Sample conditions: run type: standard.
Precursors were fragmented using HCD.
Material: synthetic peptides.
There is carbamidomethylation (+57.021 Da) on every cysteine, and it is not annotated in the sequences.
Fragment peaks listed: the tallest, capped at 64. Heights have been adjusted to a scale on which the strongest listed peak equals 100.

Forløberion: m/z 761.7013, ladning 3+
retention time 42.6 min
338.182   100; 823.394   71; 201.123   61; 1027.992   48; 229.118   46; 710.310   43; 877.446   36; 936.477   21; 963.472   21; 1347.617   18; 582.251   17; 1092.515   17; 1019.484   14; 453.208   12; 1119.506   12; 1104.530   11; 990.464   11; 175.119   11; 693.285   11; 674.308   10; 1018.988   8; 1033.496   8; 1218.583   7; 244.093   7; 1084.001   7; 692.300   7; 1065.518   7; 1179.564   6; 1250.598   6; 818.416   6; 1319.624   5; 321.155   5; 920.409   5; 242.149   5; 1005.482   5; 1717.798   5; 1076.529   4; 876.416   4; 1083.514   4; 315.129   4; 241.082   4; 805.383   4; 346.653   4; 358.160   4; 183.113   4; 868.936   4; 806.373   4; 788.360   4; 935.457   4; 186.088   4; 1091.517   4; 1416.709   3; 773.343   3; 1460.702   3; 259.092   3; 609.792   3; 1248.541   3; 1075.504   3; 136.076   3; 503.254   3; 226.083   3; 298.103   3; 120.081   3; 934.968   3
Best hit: VEEGDSRFLANEILQEDYR, 99%
Modifications: none
Mass error: +0.2 ppm
Intensity explained: 91%
Backbone bonds with an ion: 17 of 18
Precursor neutral mass: 2282.082 Da
Stretches of unproven order: S6-R7
What each peak is:
- 120.08: Imm-F
- 136.08: Imm-Y
- 175.12: y1
- 186.09: internal AN
- 201.12: a2
- 226.08: internal NE-H2O
- 229.12: b2
- 241.08: internal EE-H2O
- 242.15: internal LQ
- 244.09: internal NE
- 259.09: internal EE
- 315.13: internal ANE
- 321.16: y2-NH3
- 338.18: y2
- 346.65: y5-H2O 2+
- 358.16: b3
- 453.21: y3
- 582.25: y4
- 609.79: b11 2+
- 674.31: b12 2+
- 692.30: y5-H2O
- 693.29: y5-NH3
- 710.31: y5
- 773.34: b7
- 805.38: y6-H2O
- 806.37: y6-NH3
- 823.39: y6
- 868.94: y14-NH3 2+
- 877.45: y14 2+
- 920.41: b8
- 934.97: y15 2+
- 936.48: y7
- 963.47: y16 2+
- 1018.99: y17-H2O 2+
- 1019.48: y17-NH3 2+
- 1027.99: y17 2+
- 1033.50: b9
- 1065.52: y8
- 1076.53: a10
- 1083.51: y18-H2O 2+
- 1084.00: y18-NH3 2+
- 1092.52: y18 2+
- 1104.53: b10
- 1179.56: y9
- 1218.58: b11
- 1250.60: y10
- 1319.62: a12
- 1347.62: b12
- 1460.70: b13